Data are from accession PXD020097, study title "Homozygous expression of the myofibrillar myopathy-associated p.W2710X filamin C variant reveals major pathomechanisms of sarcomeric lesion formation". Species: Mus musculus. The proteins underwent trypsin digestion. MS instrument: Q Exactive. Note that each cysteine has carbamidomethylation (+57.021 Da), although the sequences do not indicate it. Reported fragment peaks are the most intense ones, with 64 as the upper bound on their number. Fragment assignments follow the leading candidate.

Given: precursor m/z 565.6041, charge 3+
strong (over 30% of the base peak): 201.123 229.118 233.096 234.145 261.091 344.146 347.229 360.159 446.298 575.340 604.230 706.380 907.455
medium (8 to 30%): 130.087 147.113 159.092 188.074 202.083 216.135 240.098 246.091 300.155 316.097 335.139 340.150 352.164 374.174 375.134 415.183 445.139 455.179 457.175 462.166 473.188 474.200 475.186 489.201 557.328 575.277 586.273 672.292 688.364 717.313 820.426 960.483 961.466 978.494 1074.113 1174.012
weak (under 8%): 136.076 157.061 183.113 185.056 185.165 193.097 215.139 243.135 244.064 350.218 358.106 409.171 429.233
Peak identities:
mz,ion
261.09,b2+
234.15,y2+
604.23,b5+
344.15,int IDD
347.23,y3+
446.30,y4+
907.46,y8+
706.38,y6+
575.34,y5+
201.12,int IS
233.10,a2+
360.16,int MEV
229.12,int ID
820.43,y7+
375.13,int NME
246.09,int NM
717.31,b6+
202.08,int SN
489.20,b4+
374.17,b3+
557.33,y5-H2O+
147.11,y1+
978.49,y9+
415.18,int DDLA
462.17,int SNME
961.47,y9-NH3+
474.20,int NMEV
473.19,int EIDD
216.14,y2-H2O+
130.09,y1-NH3+
300.16,int DLA
688.36,y6-H2O+
960.48,y9-H2O+
215.14,y4-NH3++
429.23,int EVIS
183.11,int IS-H2O
243.14,int EI
Best candidate: MEIDDLASNMEVISK (confident, 99%)
Mods: none | Chemical formula: C70H119N17O27S2 | Bond coverage: 13 of 14 | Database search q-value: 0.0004 | Organism: Mus musculus | Residues the ladder does not order: M1-E2